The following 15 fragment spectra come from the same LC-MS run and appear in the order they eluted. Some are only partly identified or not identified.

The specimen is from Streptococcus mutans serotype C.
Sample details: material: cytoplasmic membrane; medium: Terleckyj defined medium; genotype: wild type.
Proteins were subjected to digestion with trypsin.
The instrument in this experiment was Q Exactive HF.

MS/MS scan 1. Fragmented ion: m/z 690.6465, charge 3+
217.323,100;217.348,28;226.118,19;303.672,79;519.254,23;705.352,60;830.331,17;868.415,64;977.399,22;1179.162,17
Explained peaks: 519.254: y5, 705.352: y7 +SV, 868.415: y8 +Y, 830.331: b6, 977.399: b7 +F, 226.118: internal-PQ
Proposed peptide: FMHHYNFPQYSVGETGR - 90%

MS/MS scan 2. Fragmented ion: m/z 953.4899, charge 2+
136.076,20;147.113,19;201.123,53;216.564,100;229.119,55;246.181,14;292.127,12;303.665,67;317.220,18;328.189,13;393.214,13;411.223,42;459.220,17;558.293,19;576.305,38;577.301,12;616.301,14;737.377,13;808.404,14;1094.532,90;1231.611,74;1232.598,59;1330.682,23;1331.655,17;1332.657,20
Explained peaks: 147.113: y1 +K, 246.181: y2 +V, 317.220: y3 +A, 737.377: y6 +YQE, 808.404: y7 +A, 1094.532: y10 +GQT, 1231.611: y11 +H, 616.301: y11^2, 1330.682: y12 +V, 229.119: b2 +EV, 328.189: b3 +V, 576.305: b5 +TF, 1332.657: b12, 411.223: b4-18, 558.293: b5-18, 201.123: a2, 292.127: internal-YQ, 136.076: Imm-Y
Proposed peptide: EVVTFVHGQTAYQEAVK - 99%

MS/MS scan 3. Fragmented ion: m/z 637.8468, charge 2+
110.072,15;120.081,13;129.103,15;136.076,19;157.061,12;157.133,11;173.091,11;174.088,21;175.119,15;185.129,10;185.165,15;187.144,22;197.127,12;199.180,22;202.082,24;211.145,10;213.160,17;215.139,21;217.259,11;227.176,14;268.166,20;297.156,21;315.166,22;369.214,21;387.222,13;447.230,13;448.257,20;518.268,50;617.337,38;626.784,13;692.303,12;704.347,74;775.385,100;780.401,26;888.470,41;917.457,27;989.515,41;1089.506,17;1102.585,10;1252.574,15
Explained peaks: 175.119: y1 +R, 518.268: y5, 704.347: y6 +W, 775.385: y7 +A, 888.470: y8 +L, 989.515: y9 +T, 173.091: b2 +AT, 387.222: b4 +LT, 268.166: b3-18, 369.214: b4-18, 157.133: internal-LA-28, 185.129: internal-LA, 187.144: internal-TL-28, 197.127: internal-TL-18, 215.139: internal-TL
Proposed peptide: ATLTLAWGTANR - 99%
Probable co-eluting peptide: NSIIVMYGDHYGIANSR (3+), giving 202.082: b2, 315.166: b3, 447.230: y4, 617.337: y6, 780.401: y7, 917.457: y8, 1089.506: y10, 1252.574: y11

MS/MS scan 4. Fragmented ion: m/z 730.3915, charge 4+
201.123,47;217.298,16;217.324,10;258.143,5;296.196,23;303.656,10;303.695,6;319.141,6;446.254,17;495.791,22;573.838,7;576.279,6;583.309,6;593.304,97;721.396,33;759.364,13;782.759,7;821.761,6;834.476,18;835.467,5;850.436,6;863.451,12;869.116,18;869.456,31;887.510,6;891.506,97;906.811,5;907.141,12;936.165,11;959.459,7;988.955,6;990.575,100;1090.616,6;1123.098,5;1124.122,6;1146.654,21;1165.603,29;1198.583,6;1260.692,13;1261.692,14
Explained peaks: 593.304: y5, 721.396: y6 +K, 834.476: y7 +I, 891.506: y8 +G, 446.254: y8^2, 990.575: y9 +V, 495.791: y9^2, 1146.654: y11 +GV, 573.838: y11^2, 1260.692: y12 +N, 1123.098: y22^2, 782.759: y23^3 +T, 869.116: y26^3 +GSD, 906.811: y27^3 +L, 201.123: b2 +LS, 576.279: y5-17, 296.196: b3-18, 258.143: internal-SLG, 319.141: internal-FNG, 869.456: y26^3 13C, 907.141: y27^3 13C, 1261.692: y12 13C
Proposed peptide: LSLGSDTGGSIRQPAAFNGVVGIKPTYGR - 90%

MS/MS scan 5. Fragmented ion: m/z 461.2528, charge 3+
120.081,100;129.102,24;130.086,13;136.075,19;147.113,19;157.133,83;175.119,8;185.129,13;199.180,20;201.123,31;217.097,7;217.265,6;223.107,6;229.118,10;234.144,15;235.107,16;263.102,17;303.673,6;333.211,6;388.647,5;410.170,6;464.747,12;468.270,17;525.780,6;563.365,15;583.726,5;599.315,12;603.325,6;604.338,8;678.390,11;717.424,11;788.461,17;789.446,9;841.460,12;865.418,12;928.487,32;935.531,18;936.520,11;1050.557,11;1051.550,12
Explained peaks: 147.113: y1 +K, 234.144: y2 +S, 333.211: y3 +V, 604.338: y5 +RD, 717.424: y6 +I, 788.461: y7 +A, 935.531: y8 +F, 468.270: y8^2, 1050.557: y9 +D, 525.780: y9^2, 599.315: y10^2 +F, 185.129: b2 +AI, 129.102: y1-18, 130.086: y1-17, 157.133: a2, 235.107: internal-FD-28, 263.102: internal-FD, 410.170: internal-FDF, 120.081: Imm-F
Proposed peptide: AIFDFAIRDVSK - 99%
Probable co-eluting peptide: LLDISYDKFIR (3+), giving 175.119: y1, 563.365: y4, 678.390: y5, 841.460: y6, 928.487: y7

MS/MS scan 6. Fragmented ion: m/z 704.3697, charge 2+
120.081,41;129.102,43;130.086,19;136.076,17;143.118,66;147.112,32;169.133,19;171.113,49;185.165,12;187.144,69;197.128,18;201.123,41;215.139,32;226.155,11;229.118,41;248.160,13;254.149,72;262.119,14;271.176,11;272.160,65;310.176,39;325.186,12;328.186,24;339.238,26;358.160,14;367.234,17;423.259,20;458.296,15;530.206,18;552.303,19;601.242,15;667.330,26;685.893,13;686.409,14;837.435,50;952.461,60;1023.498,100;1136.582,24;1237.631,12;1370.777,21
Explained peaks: 147.112: y1 +K, 310.176: y2 +Y, 423.259: y3 +I, 552.303: y4 +E, 667.330: y5 +D, 837.435: y7 +GI, 952.461: y8 +D, 1023.498: y9 +A, 1136.582: y10 +L, 1237.631: y11 +T, 171.113: b2 +GL, 272.160: b3 +T, 129.102: y1-18, 130.086: y1-17, 254.149: b3-18, 367.234: b4-18, 143.118: a2, 187.144: internal-LT-28, 197.128: internal-LT-18, 201.123: internal-ID-28, 215.139: internal-LT, 229.118: internal-ID, 358.160: internal-IDE, 136.076: Imm-Y
Proposed peptide: GLTLADGIDEIYK - 99%

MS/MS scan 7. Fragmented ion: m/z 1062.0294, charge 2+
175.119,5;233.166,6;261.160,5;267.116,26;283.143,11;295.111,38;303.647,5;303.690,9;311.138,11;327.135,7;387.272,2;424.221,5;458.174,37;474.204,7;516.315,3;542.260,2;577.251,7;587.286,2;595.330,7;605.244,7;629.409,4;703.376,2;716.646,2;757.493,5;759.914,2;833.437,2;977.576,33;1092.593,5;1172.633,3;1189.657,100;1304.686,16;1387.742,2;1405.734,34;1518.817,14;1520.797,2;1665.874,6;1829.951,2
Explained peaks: 175.119: y1 +R, 387.272: y3 +VI, 516.315: y4 +E, 757.493: y6 +KI, 977.576: y8 +GY, 1189.657: y10 +PD, 595.330: y10^2, 1304.686: y11 +D, 1405.734: y12 +T, 703.376: y12^2, 1518.817: y13 +I, 759.914: y13^2, 1665.874: y14 +F, 833.437: y14^2, 295.111: b2 +MY, 458.174: b3 +Y, 605.244: b4 +F, 1172.633: y10-17, 267.116: a2, 577.251: a4, 233.166: internal-FI-28, 261.160: internal-FI, 283.143: internal-YF-28, 311.138: internal-YF, 327.135: internal-YY, 424.221: internal-YFI, 474.204: internal-YYF, 587.286: internal-YYFI
Proposed peptide: MYYFITDPDGYKIEVIR - 99%

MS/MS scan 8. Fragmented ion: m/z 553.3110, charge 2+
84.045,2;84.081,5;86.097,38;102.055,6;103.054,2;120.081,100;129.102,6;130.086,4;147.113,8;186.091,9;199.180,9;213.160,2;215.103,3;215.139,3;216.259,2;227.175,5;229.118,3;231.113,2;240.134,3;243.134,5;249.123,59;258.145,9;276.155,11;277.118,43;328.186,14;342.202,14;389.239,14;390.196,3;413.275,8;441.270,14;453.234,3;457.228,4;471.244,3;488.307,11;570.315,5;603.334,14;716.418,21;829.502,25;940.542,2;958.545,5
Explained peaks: 147.113: y1 +K, 276.155: y2 +E, 389.239: y3 +I, 488.307: y4 +V, 603.334: y5 +D, 716.418: y6 +L, 829.502: y7 +I, 958.545: y8 +E, 277.118: b2 +FE, 129.102: y1-18, 130.086: y1-17, 258.145: y2-18, 940.542: y8-18, 249.123: a2, 199.180: internal-IL-28, 213.160: internal-VI, 215.103: internal-DV, 215.139: internal-EI-28, 227.175: internal-IL, 229.118: internal-LD, 243.134: internal-EI, 328.186: internal-LDV, 342.202: internal-ILD, 441.270: internal-ILDV, 457.228: internal-DVIE, 471.244: internal-EILD, 84.045: Imm-E-18, 84.081: Imm-K-17, 86.097: Imm-L/I, 102.055: Imm-E, 120.081: Imm-F
Proposed peptide: FEILDVIEK - 99%

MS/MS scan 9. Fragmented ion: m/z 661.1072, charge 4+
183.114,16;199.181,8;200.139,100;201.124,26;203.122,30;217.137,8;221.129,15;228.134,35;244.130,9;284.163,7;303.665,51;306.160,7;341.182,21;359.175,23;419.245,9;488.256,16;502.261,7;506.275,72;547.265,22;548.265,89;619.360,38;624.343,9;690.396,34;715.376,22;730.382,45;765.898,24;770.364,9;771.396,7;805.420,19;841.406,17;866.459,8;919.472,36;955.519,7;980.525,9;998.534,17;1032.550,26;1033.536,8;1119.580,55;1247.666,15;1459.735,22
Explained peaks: 306.160: y2 +MR, 419.245: y3 +L, 506.275: y4 +S, 619.360: y5 +I, 690.396: y6 +A, 805.420: y7 +D, 919.472: y8 +N, 1032.550: y9 +L, 1119.580: y10 +S, 1247.666: y11 +K, 624.343: y11^2, 730.382: y13^2 +PD, 765.898: y14^2 +A, 228.134: b2 +NI, 359.175: b3 +M, 715.376: b6 +LKD, 998.534: b9 +PVS, 980.525: b9-18, 200.139: a2, 183.114: internal-SI-18, 201.124: internal-SI, 244.130: internal-KD, 284.163: internal-PVS, 341.182: internal-KDP, 488.256: internal-MLKD
Proposed peptide: NIMLKDPVSIAPDKSLNDAISLMR - 99%

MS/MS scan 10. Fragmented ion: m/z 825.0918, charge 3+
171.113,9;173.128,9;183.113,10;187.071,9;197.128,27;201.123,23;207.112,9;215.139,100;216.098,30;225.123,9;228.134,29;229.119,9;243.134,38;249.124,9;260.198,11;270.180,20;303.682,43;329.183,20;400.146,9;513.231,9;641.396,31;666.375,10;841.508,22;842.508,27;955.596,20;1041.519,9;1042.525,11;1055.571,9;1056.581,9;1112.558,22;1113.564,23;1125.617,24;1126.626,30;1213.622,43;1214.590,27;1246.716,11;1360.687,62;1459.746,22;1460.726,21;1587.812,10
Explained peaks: 260.198: y2 +IK, 666.375: y5 +KDY, 1041.519: y8 +NNF, 1112.558: y9 +A, 1213.622: y10 +T, 1360.687: y11 +F, 1459.746: y12 +V, 1587.812: y13 +Q, 243.134: b2 +EL, 1113.564: b10, 225.123: b2-18, 215.139: a2, 173.128: internal-SI-28, 183.113: internal-SI-18, 201.123: internal-SI, 216.098: internal-SQ, 228.134: internal-QV, 229.119: internal-LD, 249.124: internal-FT, 329.183: internal-QSI, 1042.525: y8 13C
Proposed peptide: ELLDSQSIQVFTANNFKDYIK - 90%

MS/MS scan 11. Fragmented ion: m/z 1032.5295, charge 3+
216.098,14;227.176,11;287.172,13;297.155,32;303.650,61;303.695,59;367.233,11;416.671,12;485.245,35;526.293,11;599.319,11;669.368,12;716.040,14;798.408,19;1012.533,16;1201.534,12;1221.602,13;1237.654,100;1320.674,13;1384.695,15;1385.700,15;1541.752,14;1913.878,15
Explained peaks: 485.245: y4, 669.368: y6 +AI, 798.408: y7 +E, 1012.533: y9 +TI, 1237.654: y11 +PQ, 1384.695: y12 +M[Oxidation], 216.098: b3 +GAS, 297.155: b4-18, 227.176: internal-IL, 1385.700: y12 13C
Proposed peptide: GASVTDITILIVAADDGVM[Oxidation]PQTIEAINHSK - 60%

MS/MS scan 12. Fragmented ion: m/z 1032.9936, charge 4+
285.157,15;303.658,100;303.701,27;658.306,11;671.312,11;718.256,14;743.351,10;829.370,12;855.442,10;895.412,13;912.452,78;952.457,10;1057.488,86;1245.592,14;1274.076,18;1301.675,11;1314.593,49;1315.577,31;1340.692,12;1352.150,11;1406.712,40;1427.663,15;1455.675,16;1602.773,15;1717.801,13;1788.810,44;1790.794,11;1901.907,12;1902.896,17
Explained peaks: 855.442: y8, 912.452: y9 +G, 1340.692: y13, 1602.773: y15 +FD, 1717.801: y16 +D, 1788.810: y17 +A, 1901.907: y18 +I, 671.312: b6, 829.370: b8 +AS, 1057.488: b10 +ID, 1314.593: b12 +WA, 1427.663: b13 +L, 895.412: y9-17, 285.157: internal-IGN, 1902.896: y18 13C
Proposed peptide: GRLDNDASIDWALGVMNEGNVIADFDSDLIGNGSHAELK - 90%

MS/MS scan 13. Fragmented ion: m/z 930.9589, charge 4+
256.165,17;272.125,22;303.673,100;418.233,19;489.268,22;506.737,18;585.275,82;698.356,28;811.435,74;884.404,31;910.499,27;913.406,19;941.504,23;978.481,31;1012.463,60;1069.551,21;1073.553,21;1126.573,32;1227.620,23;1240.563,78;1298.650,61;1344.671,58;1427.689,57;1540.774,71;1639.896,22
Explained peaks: 418.233: y4, 489.268: y5 +A, 1069.551: y10, 1126.573: y11 +G, 1227.620: y12 +T, 1298.650: y13 +A, 1427.689: y14 +E, 1540.774: y15 +L, 1639.896: y16 +V, 941.504: y18^2 +EI, 884.404: b8, 1012.463: b9 +Q, 506.737: b9^2, 1240.563: b11 +ID, 811.435: y16-18^2
Proposed peptide: VSAERDPEQIDWAADGVEIVLEATGFFASKAAAEK - 90%

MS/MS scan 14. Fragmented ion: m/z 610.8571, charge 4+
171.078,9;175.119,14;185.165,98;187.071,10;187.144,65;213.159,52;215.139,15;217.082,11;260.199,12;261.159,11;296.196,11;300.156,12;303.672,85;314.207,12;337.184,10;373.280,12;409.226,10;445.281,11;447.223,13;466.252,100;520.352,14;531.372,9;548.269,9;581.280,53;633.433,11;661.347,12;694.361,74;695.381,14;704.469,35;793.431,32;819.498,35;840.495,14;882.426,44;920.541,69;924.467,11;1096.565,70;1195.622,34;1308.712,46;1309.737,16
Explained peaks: 260.199: y2 +IK, 373.280: y3 +I, 187.144: y3^2, 520.352: y4 +F, 633.433: y5 +L, 704.469: y6 +A, 819.498: y7 +D, 920.541: y8 +T, 213.159: b2 +IV, 314.207: b3 +T, 840.495: b8, 1308.712: b12, 296.196: b3-18, 185.165: a2, 215.139: internal-TI, 217.082: internal-TD, 261.159: internal-LF, 445.281: internal-ALFI, 447.223: internal-DALF
Proposed peptide: IVTIDAARPLEEVITDALFIIK - 99%
Probable co-eluting peptide: EGLMTTIHAYTGDQMVLDGPHR (4+), giving 175.119: y1, 187.071: b2, 300.156: b3, 466.252: y4, 581.280: y5, 694.361: y6, 793.431: y7, 924.467: y8

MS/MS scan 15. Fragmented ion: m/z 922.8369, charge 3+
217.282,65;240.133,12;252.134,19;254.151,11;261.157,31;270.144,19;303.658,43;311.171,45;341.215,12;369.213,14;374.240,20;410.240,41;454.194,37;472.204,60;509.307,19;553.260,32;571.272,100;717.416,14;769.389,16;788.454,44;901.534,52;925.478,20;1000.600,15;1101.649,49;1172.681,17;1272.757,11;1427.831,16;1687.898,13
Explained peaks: 261.157: y2 +NK, 374.240: y3 +L, 717.416: y6 +TEI, 788.454: y7 +A, 901.534: y8 +L, 1000.600: y9 +V, 1101.649: y10 +T, 1172.681: y11 +A, 1427.831: y14 +GVV, 1687.898: y16 +ME, 472.204: b5, 571.272: b6 +V, 454.194: b5-18, 553.260: b6-18, 240.133: internal-PAA, 252.134: internal-PTA-18, 270.144: internal-PTA, 311.171: internal-PAAA, 369.213: internal-PTAV, 410.240: internal-PAAAV, 509.307: internal-PAAAVV
Proposed peptide: SDPTAVPAAAVVMEGVVATVLATEILNK - 90%